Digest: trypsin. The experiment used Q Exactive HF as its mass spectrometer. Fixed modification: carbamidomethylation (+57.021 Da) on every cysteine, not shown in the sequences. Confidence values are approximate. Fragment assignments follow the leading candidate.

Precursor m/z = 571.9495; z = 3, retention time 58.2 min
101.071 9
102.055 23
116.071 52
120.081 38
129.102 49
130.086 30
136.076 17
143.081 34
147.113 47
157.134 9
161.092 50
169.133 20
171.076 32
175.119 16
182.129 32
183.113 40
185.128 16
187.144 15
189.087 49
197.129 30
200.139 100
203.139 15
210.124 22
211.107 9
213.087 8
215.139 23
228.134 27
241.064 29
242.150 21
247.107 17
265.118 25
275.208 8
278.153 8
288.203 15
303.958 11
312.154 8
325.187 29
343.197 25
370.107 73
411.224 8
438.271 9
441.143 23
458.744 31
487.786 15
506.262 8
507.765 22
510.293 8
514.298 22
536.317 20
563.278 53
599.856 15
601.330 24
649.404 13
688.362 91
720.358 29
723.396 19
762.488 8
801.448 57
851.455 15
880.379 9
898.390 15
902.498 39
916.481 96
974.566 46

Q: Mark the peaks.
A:
ion	m/z
y1	147.11
y2	275.21
y4	536.32
y5	649.40
y6	762.49
y8	974.57
y8++	487.79
b2	189.09
y1-H2O	129.10
y1-NH3	130.09
b2-H2O	171.08
a2	161.09
imm. E	102.06
imm. F	120.08

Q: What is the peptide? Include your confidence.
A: STESSM[Oxidation]TPDLLNFKK (99%)
Probably co-isolated: GALTLSSPEIR, 2+, precursor 572.32. Ions: y1 175.12, b3 242.15, y2 288.20, b4 343.20, y4 514.30, y5 601.33, y6 688.36, y7 801.45, y8 902.50